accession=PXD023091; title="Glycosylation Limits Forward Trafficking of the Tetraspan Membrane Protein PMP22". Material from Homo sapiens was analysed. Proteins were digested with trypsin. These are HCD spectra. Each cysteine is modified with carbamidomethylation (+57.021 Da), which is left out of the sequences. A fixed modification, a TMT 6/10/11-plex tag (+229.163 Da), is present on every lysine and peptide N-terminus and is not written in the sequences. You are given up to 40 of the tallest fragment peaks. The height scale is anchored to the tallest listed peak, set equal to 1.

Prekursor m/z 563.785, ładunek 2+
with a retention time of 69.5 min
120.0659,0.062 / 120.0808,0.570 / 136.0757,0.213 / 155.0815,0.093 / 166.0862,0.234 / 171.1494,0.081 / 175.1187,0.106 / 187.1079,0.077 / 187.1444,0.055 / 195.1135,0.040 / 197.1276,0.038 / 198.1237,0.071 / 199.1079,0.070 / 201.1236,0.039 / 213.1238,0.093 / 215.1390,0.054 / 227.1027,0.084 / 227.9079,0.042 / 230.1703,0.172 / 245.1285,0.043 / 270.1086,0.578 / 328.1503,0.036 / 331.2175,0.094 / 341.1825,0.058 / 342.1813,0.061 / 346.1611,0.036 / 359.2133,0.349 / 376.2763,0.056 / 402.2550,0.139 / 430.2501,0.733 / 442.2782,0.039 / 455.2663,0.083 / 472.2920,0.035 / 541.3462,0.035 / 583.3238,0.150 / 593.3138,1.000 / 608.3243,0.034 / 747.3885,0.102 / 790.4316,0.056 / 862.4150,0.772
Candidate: EAYPGDVF [0.98]
PTMs: only the fixed ones | Molecular formula: C50[13C]4H76N9[15N]O16 | Calculated monoisotopic mass: 1125.5545 Da | Explained intensity: 76% | Cleavages seen: 6 of 7 | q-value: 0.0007 | Protein's organism: Homo sapiens | Measured neutral mass: 1125.555 Da | Peptide ends: one end was not made by the enzyme
What each peak is: imm(F) = 120.0808, imm(Y) = 136.0757, int PG = 155.0815, y1 = 166.0862, whole tag = 230.1703, int PGD = 270.1086, a1 = 331.2175, b1 = 359.2133, a2 = 402.2550, b2 = 430.2501, b3 = 593.3138, b5 = 747.3885, b6 = 862.4150